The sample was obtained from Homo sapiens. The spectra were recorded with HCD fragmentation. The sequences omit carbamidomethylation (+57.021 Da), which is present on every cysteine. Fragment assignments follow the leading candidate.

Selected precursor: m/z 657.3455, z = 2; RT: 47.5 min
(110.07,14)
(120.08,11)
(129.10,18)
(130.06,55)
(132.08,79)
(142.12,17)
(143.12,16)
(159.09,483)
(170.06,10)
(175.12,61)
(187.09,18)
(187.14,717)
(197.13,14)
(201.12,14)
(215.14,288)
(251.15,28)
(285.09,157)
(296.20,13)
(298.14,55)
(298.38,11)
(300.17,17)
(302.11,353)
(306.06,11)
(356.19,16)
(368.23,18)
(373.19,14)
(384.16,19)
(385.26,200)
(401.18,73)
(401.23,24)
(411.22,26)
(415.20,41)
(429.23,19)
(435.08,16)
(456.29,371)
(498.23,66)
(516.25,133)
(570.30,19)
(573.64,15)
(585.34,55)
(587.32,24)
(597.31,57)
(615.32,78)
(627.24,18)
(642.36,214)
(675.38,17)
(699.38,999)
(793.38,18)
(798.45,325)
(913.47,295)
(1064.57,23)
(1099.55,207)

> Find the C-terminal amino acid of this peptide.
Arginine, symbol R.

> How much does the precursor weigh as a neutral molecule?
1312.676 Da, where the mass equals 2 times (m/z − 1.00728).

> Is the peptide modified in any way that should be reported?
Yes, it has deamidation on Q8.

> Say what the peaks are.
159.09: immonium W
175.12: y1
187.14: a2
197.13: b2-H2O
215.14: b2
298.14: int Q[Deamidated]AP
300.17: int LW
302.11: int WD
368.23: y3-NH3
385.26: y3
401.18: int WDV
411.22: int Q[Deamidated]APL
415.20: int LWD
456.29: y4
498.23: b4-H2O
516.25: b4
585.34: y5
587.32: a5
597.31: b5-H2O
615.32: b5
642.36: y6
699.38: y7
798.45: y8
913.47: y9
1099.55: y10

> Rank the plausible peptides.
1) TLWDVGGQ[Deamidated]APLR	0.99